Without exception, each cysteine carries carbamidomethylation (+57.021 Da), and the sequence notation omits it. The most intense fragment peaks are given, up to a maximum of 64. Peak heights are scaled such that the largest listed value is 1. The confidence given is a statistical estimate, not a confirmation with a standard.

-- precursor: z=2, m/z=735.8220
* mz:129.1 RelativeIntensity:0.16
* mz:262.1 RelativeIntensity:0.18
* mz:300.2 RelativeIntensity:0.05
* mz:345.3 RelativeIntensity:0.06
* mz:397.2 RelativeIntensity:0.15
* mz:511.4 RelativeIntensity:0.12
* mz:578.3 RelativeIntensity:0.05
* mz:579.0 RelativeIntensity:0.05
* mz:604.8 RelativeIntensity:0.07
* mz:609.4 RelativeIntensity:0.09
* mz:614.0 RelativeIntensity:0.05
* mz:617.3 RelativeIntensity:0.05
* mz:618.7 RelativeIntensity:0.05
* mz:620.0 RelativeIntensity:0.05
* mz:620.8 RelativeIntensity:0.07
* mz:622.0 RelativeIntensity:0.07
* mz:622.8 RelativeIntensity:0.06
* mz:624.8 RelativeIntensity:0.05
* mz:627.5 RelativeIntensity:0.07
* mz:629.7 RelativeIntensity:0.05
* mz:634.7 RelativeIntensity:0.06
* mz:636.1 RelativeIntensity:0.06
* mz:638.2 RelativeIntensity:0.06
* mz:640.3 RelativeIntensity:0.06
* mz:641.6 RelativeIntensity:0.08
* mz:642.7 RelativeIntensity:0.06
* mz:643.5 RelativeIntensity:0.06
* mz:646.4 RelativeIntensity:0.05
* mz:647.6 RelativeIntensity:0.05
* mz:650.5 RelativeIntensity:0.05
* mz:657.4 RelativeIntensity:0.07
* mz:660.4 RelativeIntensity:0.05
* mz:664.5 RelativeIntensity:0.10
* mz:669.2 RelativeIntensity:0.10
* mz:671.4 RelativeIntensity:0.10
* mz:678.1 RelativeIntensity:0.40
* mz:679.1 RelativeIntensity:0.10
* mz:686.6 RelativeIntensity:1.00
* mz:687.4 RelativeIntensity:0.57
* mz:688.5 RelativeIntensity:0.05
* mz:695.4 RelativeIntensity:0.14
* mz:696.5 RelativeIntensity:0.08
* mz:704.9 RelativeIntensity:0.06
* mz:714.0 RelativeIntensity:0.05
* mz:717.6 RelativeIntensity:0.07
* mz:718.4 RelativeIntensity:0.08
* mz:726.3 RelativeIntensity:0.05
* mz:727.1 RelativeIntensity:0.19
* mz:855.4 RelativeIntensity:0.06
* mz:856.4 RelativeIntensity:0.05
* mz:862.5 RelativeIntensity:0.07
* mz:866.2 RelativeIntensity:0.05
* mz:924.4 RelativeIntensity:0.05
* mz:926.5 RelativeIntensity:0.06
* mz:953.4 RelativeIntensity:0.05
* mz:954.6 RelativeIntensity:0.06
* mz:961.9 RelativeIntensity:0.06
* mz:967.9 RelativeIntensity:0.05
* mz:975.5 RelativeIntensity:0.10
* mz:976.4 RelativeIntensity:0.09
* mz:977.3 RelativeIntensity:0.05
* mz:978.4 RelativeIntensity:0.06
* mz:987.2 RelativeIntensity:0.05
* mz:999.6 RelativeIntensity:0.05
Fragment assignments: 686.6 -> precursor-H3PO4++, 727.1 -> precursor-H2O++, 129.1 -> y1-H2O+, 511.4 -> y5-H3PO4+, 671.4 -> y12++, 609.4 -> y5+, 862.5 -> b8+, 855.4 -> y8-H3PO4+, 345.3 -> y3+, 926.5 -> y9-H3PO4+, 640.3 -> y6-H3PO4+, 300.2 -> b3-H2O+, 953.4 -> y8+
Putative IDs:
1. ESTEASKEPS[+79.9663]PTK | moderate
2. ESTEASKEPSPT[+79.9663]K | very low
Observed mass: 1469.629 Da

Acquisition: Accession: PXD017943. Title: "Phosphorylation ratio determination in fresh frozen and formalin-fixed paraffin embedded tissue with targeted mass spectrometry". Species sampled: Homo sapiens. Experimental condition: material: fresh frozen brain tissue; clinical group: normal brain. Measurements were performed with Orbitrap Fusion Lumos as the instrument. Fragments were measured at unit resolution, so match them within 0.5 m/z.